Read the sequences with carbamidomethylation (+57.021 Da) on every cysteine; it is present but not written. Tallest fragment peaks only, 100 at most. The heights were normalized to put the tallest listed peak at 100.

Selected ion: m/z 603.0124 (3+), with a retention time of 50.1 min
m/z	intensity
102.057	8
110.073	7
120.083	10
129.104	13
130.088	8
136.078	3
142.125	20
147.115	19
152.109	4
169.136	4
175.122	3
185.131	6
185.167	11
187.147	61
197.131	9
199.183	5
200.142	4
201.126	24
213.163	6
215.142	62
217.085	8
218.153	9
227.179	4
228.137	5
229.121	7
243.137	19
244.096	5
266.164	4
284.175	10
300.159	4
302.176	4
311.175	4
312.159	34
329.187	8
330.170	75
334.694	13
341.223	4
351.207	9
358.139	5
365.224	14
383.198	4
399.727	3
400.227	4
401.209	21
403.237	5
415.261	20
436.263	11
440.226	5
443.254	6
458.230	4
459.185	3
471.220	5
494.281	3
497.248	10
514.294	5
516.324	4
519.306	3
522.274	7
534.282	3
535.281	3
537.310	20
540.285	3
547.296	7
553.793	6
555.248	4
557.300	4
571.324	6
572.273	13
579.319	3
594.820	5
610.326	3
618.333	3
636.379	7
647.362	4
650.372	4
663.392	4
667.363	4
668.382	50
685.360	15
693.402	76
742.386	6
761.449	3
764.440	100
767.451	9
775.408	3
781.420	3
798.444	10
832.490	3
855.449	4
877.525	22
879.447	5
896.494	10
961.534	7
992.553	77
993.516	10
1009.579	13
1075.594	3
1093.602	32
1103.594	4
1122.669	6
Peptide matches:
- ITDQNIIIEVPSSLHK | 99%
Modifications: none | Molecular formula: C80H135N21O26 | Error: +14.7 ppm | Explained intensity: 53% | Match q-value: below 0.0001 | From protein: Chromosomal replication initiator protein DnaA (dnaA, A0AAW8RA95) | Protein positions: 36-51 | Precursor neutral mass: 1806.015 Da
Assignments: 102.057 -> imm. E, 110.073 -> imm. H, 129.104 -> y1-H2O, 130.088 -> y1-NH3, 147.115 -> y1, 187.147 -> a2, 197.131 -> b2-H2O, 199.183 -> II-CO internal, 200.142 -> NI-CO internal, 201.126 -> SL internal, 215.142 -> b2, 217.085 -> TD internal, 227.179 -> II internal, 228.137 -> NI internal, 229.121 -> EV internal, 243.137 -> IE internal, 244.096 -> DQ internal, 266.164 -> y2-H2O, 284.175 -> y2, 302.176 -> a3, 312.159 -> b3-H2O, 330.170 -> b3, 334.694 -> y6++, 341.223 -> NII internal, 358.139 -> DQN internal, 458.230 -> b4, 522.274 -> PSSLH internal, 555.248 -> b5-NH3, 571.324 -> y5, 572.273 -> b5, 650.372 -> y6-H2O, 668.382 -> y6, 685.360 -> b6, 767.451 -> y7, 781.420 -> b7-NH3, 798.444 -> b7, 896.494 -> y8, 992.553 -> y9-NH3, 1009.579 -> y9, 1122.669 -> y10

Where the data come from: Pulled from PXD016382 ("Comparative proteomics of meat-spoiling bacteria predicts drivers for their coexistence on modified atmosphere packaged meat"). Sample details: material: bacterial cells; medium: meat simulation medium; time: exponential growth phase. Proteins were subjected to digestion with trypsin. Tandem mass spectra were obtained on Q Exactive HF-X by means of HCD fragmentation.